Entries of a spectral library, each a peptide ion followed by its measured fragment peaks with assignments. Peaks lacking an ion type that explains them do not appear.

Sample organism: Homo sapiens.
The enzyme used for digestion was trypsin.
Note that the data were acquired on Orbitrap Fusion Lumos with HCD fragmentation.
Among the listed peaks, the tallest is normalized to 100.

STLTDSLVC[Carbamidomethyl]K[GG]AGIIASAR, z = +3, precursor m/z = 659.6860
• 161.091 17 a2
• 171.076 10 b2-H2O
• 175.118 8 y1
• 187.143 10 internal TL-CO
• 189.086 24 b2
• 197.128 3 internal TL-H2O
• 201.122 3 internal SL
• 215.138 10 internal TL
• 217.081 3 internal TD
• 246.156 4 y2
• 260.107 3 internal VC[Carbamidomethyl]
• 284.160 30 b3-H2O
• 304.113 7 internal TDS
• 312.156 3 internal LTD-H2O
• 314.180 5 internal K[GG]A
• 316.151 7 internal DSL
• 330.167 4 internal LTD
• 333.188 19 y3
• 385.209 5 b4-H2O
• 403.172 7 internal C[Carbamidomethyl]K[GG]
• 403.221 5 b4
• 404.225 55 y4
• 415.219 4 internal DSLV
• 417.199 13 internal LTDS
• 474.212 12 internal C[Carbamidomethyl]K[GG]A
• 500.799 8 y9++
• 517.309 70 y5
• 571.807 4 y10-H2O++
• 573.281 5 internal VC[Carbamidomethyl]K[GG]A
• 580.814 32 y10++
• 587.264 5 b6-H2O
• 686.884 5 y12++
• 687.414 100 y7
• 700.347 6 b7-H2O
• 730.407 14 y13++
• 758.451 76 y8
• 787.916 9 y14++
• 799.411 5 b8-H2O
• 829.442 7 y15-H2O++
• 838.445 32 y15++
• 894.986 16 y16++
• 1000.589 32 y9
• 1160.618 73 y10
• 1259.687 29 y11
Assignment confidence: 0.99